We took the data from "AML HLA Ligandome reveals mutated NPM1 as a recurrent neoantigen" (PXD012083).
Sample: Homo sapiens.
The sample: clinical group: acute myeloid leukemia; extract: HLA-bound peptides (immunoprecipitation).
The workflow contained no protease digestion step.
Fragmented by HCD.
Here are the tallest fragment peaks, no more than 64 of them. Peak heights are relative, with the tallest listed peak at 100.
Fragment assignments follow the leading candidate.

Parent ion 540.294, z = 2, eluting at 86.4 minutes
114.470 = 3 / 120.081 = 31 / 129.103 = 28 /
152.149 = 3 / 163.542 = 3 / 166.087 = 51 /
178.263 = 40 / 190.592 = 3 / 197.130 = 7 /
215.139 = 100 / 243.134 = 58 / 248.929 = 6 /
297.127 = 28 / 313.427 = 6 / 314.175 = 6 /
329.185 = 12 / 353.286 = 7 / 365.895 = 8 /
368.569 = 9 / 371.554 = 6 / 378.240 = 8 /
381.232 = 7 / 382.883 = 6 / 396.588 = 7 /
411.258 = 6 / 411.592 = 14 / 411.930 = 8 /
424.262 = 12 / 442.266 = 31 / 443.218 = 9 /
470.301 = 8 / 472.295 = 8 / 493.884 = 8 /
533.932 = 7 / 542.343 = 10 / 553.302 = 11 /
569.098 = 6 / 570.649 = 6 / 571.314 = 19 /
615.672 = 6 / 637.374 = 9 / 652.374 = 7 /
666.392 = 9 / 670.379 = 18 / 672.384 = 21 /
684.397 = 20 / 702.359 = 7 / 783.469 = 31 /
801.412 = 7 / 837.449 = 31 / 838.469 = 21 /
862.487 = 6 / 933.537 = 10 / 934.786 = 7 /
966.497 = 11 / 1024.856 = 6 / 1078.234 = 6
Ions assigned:
215.139,a2+
243.134,b2+
166.087,y1+
120.081,imm(F)
442.266,internal AEKL
783.469,b7+
837.449,y7+
297.127,y2+
684.397,b6+
571.314,b5+
329.185,internal AEK
966.497,y8+
553.302,b5-H2O+
666.392,b6-H2O+
637.374,y5+
443.218,b4+
470.301,internal EKLV
472.295,internal KLVM
314.175,b3+
Proposed peptide: LEAEKLVMF
Assignment confidence: 99%
Alternatives: none
Molecular formula: C50H82N10O14S
Theoretical neutral mass: 1078.5733 Da
Matched intensity: 57%
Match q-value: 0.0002
Precursor neutral mass: 1078.573 Da